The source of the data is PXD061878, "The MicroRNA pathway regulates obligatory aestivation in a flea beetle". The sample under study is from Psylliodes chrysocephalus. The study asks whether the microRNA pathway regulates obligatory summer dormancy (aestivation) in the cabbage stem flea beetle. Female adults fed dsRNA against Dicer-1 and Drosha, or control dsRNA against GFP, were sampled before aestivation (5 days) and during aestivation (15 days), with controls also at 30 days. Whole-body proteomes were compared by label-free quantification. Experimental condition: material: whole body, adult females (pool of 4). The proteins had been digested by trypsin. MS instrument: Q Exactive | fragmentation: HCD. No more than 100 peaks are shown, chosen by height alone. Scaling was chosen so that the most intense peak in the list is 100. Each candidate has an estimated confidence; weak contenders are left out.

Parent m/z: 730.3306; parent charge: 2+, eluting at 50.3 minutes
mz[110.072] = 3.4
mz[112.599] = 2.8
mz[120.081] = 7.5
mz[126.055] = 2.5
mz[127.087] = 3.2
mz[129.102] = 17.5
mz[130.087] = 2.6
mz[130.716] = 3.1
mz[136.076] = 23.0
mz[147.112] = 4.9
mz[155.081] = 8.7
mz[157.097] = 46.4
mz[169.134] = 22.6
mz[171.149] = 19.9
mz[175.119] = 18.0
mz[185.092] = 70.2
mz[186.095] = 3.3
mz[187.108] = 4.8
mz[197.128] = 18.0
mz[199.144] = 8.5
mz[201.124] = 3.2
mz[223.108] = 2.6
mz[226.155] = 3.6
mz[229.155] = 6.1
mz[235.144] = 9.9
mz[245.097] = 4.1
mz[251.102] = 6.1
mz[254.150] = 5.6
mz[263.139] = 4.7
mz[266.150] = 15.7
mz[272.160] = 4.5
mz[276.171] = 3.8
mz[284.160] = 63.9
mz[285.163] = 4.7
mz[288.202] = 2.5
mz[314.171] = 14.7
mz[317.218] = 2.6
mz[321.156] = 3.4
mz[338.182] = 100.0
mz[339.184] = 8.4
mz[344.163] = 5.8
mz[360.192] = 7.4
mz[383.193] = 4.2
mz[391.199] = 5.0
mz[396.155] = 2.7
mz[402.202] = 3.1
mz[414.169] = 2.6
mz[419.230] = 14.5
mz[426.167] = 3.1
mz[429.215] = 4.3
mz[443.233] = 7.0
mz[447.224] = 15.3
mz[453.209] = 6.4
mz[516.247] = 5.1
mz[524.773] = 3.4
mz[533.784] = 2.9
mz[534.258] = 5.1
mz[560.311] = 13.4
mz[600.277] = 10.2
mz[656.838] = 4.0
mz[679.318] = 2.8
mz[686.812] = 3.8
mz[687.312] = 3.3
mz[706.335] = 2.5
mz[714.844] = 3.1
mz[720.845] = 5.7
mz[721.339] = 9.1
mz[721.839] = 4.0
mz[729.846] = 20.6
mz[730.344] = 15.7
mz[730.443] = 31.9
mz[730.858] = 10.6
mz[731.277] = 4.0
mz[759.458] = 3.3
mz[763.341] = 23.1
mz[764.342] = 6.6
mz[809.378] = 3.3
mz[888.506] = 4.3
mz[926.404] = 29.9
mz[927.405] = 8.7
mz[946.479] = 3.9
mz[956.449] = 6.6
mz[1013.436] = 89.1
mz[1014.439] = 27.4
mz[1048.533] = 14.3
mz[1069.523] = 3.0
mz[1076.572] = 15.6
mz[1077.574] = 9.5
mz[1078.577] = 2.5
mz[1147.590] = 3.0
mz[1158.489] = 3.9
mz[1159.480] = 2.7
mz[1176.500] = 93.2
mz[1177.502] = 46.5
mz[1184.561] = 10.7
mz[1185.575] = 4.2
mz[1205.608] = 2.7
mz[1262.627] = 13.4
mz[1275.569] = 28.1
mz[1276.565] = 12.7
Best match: SPVYSYYFDYR
Chance of being right: 99%
Runners-up: none in contention
Intensity explained: 69%
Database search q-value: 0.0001
Protein match: Carboxylic ester hydrolase (PSYICH_LOCUS2120, A0A9P0CIA8)
Protein positions: 426-436
Taxon: Psylliodes chrysocephalus
Observed mass: 1458.647 Da
Peak annotations:
120.081  F immonium
136.076  Y immonium
157.097  a(2)
169.134  PV-CO internal
175.119  y(1)
185.092  b(2)
186.095  b(2) 13C
197.128  PV internal
223.108  YS-CO internal
235.144  VY-CO internal
251.102  YS internal
263.139  VY internal
266.150  b(3)-H2O
284.160  b(3)
285.163  b(3) 13C
321.156  y(2)-NH3
338.182  y(2)
339.184  y(2) 13C
360.192  PVY internal
396.155  YSY-H2O internal
414.169  YSY internal
419.230  a(4)
426.167  YFD internal
429.215  b(4)-H2O
447.224  b(4)
453.209  y(3)
516.247  b(5)-H2O
534.258  b(5)
600.277  y(4)
686.812  y(10)++
687.312  y(10)++ 13C
763.341  y(5)
764.342  y(5) 13C
926.404  y(6)
927.405  y(6) 13C
1013.436  y(7)
1014.439  y(7) 13C
1158.489  y(8)-H2O
1176.500  y(8)
1177.502  y(8) 13C
1275.569  y(9)
1276.565  y(9) 13C
Probable co-eluting peptide: VVDVC[Carbamidomethyl]EDTLLAVK (2+, m/z 730.89): y(1) 147.112, b(2) 199.144, b(3) 314.171, y(3) 317.218, y(7) 759.458, y(8) 888.506, y(9) 1048.533, y(11) 1262.627